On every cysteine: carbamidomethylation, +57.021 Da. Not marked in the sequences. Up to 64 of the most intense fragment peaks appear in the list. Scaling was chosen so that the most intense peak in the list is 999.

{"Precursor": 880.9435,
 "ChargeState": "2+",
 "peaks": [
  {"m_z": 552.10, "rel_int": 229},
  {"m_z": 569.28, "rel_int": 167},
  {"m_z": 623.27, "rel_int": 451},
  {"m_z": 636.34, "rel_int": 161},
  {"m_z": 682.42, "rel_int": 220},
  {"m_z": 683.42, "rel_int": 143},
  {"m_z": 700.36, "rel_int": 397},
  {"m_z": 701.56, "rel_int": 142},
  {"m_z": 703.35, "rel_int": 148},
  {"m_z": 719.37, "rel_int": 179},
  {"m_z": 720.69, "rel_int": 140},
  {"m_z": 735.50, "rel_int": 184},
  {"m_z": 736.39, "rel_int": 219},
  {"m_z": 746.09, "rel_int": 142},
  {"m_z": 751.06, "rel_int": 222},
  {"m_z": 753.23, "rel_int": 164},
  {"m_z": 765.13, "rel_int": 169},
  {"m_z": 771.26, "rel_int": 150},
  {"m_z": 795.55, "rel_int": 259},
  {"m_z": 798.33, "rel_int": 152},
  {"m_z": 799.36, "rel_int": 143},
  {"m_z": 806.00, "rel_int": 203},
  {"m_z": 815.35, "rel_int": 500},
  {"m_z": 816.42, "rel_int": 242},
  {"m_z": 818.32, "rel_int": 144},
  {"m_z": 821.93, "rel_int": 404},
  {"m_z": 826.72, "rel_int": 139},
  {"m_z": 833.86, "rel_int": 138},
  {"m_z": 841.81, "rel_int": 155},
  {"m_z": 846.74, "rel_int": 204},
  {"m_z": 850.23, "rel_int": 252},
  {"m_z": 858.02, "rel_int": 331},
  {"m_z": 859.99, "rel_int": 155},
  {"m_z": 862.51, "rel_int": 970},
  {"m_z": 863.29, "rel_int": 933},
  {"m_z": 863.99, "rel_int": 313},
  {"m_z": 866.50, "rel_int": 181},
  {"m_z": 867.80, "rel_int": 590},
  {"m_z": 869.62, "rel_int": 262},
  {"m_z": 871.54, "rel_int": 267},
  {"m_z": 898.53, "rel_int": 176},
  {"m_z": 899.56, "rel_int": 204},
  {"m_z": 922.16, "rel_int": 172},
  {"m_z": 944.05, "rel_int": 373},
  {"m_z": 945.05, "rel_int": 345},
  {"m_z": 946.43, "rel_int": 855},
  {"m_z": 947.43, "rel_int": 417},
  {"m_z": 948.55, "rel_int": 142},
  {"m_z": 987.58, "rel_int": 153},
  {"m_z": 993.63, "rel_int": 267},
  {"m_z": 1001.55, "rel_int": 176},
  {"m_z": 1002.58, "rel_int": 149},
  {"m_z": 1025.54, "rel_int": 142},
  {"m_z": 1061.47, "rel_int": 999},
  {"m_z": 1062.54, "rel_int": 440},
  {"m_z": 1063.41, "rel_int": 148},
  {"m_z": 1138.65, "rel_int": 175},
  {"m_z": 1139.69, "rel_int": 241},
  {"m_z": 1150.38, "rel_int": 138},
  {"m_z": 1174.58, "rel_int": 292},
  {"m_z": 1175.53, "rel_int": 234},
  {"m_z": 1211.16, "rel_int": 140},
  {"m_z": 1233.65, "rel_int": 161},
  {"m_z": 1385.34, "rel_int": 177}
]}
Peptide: ATWDLLDPLLAEM(ox)EK, firm
Chemical formula: C79H125N17O26S
Backbone bonds with an ion: 6 of 14
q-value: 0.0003
Precursor neutral mass: 1759.872 Da
Stretches of unproven order: A1-L5, P8-L9, E12-K15
Interpreted peaks: 552.10 is y4, 623.27 is y5, 736.39 is y6, 946.43 is y8, 1061.47 is y9, 1174.58 is y10, 700.36 is b6, 815.35 is b7, 1025.54 is b9, 1138.65 is b10, 569.28 is b5-H2O, 701.56 is b6 isotope, 816.42 is b7 isotope, 947.43 is y8 isotope, 1062.54 is y9 isotope, 1175.53 is y10 isotope

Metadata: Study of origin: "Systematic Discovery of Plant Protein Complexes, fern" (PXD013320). The sample under study is from Ceratopteris richardii. Native protein complexes of fern (Ceratopteris richardii) frond extract were separated by size exclusion chromatography to profile co-fractionating proteins. Runs are consecutive fractions of a single separation, with no treatment comparison. The sample: run type: fraction series; material: frond extract; extract: native extract, size exclusion chromatography. For digestion, trypsin was used. MS instrument: Orbitrap Fusion. Fragments were measured at unit resolution, so match them within 0.5 m/z.